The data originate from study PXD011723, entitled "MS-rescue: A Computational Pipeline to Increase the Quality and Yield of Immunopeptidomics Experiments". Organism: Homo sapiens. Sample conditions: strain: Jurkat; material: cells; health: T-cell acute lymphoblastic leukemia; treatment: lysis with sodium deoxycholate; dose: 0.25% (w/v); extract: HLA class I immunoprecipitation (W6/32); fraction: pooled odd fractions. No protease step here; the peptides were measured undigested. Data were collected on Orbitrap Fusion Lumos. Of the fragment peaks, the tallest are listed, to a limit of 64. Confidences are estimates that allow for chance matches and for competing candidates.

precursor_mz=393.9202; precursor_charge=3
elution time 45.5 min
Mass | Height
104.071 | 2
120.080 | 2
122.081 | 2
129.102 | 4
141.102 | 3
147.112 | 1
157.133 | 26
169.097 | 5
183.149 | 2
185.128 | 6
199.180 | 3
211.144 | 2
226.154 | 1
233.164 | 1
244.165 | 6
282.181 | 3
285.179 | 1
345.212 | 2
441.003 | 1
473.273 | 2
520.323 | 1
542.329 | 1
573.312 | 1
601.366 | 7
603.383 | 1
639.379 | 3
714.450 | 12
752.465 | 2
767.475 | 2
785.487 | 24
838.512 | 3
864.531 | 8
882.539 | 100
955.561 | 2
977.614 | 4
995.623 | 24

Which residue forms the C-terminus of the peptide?
Lysine (K).

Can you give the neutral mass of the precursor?
M = (m/z − 1.00728) × 3 = 1178.739 Da.

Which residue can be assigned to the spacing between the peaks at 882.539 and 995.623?
The step is 113.084; leucine or isoleucine (L/I) has residue mass 113.084 and matches it.

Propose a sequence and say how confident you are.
{"AILPALKQTPK": "99%"}

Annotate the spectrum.
147.112 [y1] | 244.165 [y2] | 345.212 [y3] | 473.273 [y4] | 601.366 [y5] | 714.450 [y6] | 785.487 [y7] | 882.539 [y8] | 995.623 [y9] | 185.128 [b2] | 129.102 [y1-H2O] | 226.154 [y2-H2O] | 767.475 [y7-H2O] | 864.531 [y8-H2O] | 977.614 [y9-H2O] | 157.133 [a2] | 141.102 [PA-CO internal] | 169.097 [PA internal] | 183.149 [LP-CO internal] | 211.144 [LP internal] | 282.181 [LPA internal] | 639.379 [PALKQT internal]

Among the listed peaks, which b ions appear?
b2.

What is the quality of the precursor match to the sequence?
Theory gives m/z 393.9202; the error is then +0.1 ppm.